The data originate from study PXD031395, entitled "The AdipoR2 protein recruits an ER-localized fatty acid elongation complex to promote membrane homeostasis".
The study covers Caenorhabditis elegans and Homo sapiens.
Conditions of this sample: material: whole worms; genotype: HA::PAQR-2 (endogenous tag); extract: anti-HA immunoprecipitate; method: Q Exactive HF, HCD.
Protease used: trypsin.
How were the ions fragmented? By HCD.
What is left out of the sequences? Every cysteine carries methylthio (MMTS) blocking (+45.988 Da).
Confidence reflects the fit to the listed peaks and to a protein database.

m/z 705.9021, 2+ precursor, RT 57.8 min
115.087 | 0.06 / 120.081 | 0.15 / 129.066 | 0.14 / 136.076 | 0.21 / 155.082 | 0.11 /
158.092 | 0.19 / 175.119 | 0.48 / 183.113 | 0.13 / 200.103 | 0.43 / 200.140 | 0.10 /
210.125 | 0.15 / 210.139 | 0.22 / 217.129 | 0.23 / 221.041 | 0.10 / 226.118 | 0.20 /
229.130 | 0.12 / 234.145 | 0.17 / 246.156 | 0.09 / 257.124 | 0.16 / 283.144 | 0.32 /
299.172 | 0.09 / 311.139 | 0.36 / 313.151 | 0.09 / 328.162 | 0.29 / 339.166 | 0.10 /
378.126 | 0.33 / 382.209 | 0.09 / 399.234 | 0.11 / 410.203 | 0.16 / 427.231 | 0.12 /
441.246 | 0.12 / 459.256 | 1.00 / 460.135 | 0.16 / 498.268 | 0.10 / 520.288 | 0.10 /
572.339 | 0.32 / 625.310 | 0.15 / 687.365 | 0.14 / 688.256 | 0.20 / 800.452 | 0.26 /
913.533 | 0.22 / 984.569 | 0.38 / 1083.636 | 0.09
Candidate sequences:
1. AGAQVAILDLPQSK (very high, 99%)
Mods: none | Formula: C62H107N17O20 | Species: Caenorhabditis elegans | Residues whose order the peaks leave open: A1-G2, P11-Q12, S13-K14
Fragment annotation:
129.07: b2
200.10: b3
226.12: internal-PQ
234.15: y2
257.12: internal-GAQ
299.17: internal-AQV
311.14: b4-NH3
313.15: internal-PQS
328.16: b4
399.23: a5
410.20: b5-NH3
427.23: b5
441.25: y4-H2O
459.26: y4
498.27: b6
572.34: y5
687.37: y6
800.45: y7
913.53: y8
984.57: y9
1083.64: y10